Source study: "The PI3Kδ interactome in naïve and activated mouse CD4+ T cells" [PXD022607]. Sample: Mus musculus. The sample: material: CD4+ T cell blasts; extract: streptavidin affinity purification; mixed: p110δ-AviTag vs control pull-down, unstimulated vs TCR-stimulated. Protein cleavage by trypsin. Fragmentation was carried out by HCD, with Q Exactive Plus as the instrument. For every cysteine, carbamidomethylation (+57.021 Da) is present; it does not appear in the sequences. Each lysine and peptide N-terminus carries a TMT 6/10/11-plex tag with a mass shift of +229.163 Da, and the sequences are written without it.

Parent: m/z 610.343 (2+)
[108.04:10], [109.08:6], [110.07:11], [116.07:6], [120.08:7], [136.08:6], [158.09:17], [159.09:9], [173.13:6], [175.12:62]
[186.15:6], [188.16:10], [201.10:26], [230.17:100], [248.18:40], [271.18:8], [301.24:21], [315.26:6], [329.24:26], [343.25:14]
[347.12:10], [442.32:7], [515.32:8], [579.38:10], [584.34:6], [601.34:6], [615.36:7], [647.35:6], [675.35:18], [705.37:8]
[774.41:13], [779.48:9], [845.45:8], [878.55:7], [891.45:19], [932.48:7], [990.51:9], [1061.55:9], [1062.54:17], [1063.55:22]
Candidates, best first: {"VWCVASLR": 0.99}
PTMs: only the fixed ones
Chemical formula: C52[13C]4H91N14[15N]O13S
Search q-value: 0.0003
Taxon: Mus musculus
Measured neutral mass: 1218.671 Da
Matched peaks: 230.17: cleaved tag | 175.12: y(1) | 329.24: b(1) | 301.24: a(1) | 891.45: y(7) | 675.35: b(3) | 158.09: y(1)-NH3 | 774.41: b(4) | 159.09: imm W | 845.45: b(5) | 271.18: y(2)-NH3 | 705.37: y(6) | 515.32: b(2) | 932.48: b(6) | 647.35: a(3) | 601.34: precursor-H2O++